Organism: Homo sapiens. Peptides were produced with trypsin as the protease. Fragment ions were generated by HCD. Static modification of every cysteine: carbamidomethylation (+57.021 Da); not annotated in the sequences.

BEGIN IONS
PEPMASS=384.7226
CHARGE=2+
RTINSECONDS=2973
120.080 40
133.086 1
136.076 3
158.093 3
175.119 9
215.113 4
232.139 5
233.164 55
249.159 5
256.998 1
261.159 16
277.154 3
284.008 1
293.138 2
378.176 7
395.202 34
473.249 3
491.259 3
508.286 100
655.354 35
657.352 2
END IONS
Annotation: 120.080 (imm(F)), 136.076 (imm(Y)), 158.093 (y1-NH3), 175.119 (y1), 215.113 (y2-NH3), 232.139 (y2), 233.164 (a2), 249.159 (internal-IY-CO), 261.159 (b2), 277.154 (internal-IY), 378.176 (y3-NH3), 395.202 (y3), 491.259 (y4-NH3), 508.286 (y4), 655.354 (y5)
Shortlist: {"LFIYGR": "very high, 99%"}
Elemental formula: C38H57N9O8; Calculated monoisotopic mass: 767.4330 Da; Matched intensity: 97%